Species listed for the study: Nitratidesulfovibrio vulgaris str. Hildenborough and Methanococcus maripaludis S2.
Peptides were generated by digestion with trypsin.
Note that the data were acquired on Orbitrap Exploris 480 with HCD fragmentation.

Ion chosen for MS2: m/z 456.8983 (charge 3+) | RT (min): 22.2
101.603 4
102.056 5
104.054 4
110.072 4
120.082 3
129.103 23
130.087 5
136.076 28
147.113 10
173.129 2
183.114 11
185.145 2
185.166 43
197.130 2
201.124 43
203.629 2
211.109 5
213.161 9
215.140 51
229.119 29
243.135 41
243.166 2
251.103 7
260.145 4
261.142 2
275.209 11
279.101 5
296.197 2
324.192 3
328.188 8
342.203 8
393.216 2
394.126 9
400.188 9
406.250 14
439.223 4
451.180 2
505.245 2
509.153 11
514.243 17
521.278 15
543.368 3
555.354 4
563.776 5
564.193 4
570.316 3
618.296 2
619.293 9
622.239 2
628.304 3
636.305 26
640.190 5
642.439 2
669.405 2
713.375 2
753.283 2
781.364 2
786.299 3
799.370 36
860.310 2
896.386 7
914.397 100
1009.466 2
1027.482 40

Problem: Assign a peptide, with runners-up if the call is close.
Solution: IEVIDYDDMKK
Est. probability: 0.99
Other contenders: -

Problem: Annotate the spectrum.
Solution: 102.06 -> immonium E, 104.05 -> immonium M, 129.10 -> y1-H2O, 130.09 -> y1-NH3, 136.08 -> immonium Y, 147.11 -> y1, 185.17 -> internal-VI-CO, 201.12 -> internal-EV-CO, 203.63 -> y3^2, 211.11 -> internal-EV-H2O, 213.16 -> internal-VI, 215.14 -> a2, 229.12 -> internal-EV, 243.14 -> b2, 251.10 -> internal-DY-CO, 260.15 -> internal-MK, 261.14 -> y4^2, 275.21 -> y2, 279.10 -> internal-DY, 324.19 -> b3-H2O, 328.19 -> internal-VID, 342.20 -> b3, 394.13 -> internal-DYD, 400.19 -> y6^2, 406.25 -> y3, 509.15 -> internal-DYDD, 514.24 -> y8^2, 521.28 -> y4, 563.78 -> y9^2, 570.32 -> b5, 618.30 -> y5-H2O, 619.29 -> y10-H2O^2, 628.30 -> y10^2, 636.31 -> y5, 781.36 -> y6-H2O, 799.37 -> y6, 896.39 -> y7-H2O, 914.40 -> y7, 1009.47 -> y8-H2O, 1027.48 -> y8